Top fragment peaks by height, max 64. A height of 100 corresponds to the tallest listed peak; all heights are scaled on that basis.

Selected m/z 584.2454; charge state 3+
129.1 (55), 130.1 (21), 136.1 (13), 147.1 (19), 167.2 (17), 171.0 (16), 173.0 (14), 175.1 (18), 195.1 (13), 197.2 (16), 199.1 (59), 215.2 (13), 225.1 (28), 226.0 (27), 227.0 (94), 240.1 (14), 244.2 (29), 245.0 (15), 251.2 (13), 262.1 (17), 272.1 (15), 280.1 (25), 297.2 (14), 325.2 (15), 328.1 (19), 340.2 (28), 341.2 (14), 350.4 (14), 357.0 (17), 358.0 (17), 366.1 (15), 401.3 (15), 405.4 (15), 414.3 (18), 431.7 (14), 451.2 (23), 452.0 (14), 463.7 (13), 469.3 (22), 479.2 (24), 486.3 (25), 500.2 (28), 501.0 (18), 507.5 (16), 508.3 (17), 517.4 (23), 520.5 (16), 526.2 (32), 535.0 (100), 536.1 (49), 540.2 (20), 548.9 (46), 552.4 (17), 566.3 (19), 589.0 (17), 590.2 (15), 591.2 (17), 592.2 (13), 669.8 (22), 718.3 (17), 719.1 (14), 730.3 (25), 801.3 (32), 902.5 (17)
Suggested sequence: ENVELS(ph)PTAGHCNSGR (confidence 98%)
Formula: C66H108N23O29PS
Theoretical neutral mass: 1749.7142 Da
Precursor mass error: +0.1 ppm
Cleavages seen: 6 of 15
From protein: Neurofibromin (Nf1, Q04690)
Position in protein: 2799-2814
Taxon: Mus musculus
Neutral mass: 1749.714 Da
Residues whose order the peaks leave open: E1-N2, V3-S6, G10-G15
Peak identities:
y11-H3PO4++: 535.0
b2-NH3: 227.0
y8: 801.3
b2: 244.2
y10++: 500.2
y7: 730.3
y1: 175.1
y9: 902.5
y8++: 401.3
b3-H2O: 325.2
y2-NH3: 215.2

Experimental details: Biological source: Mus musculus. Run on Orbitrap Fusion Lumos. MS2 resolution: low (0.5 m/z tolerance).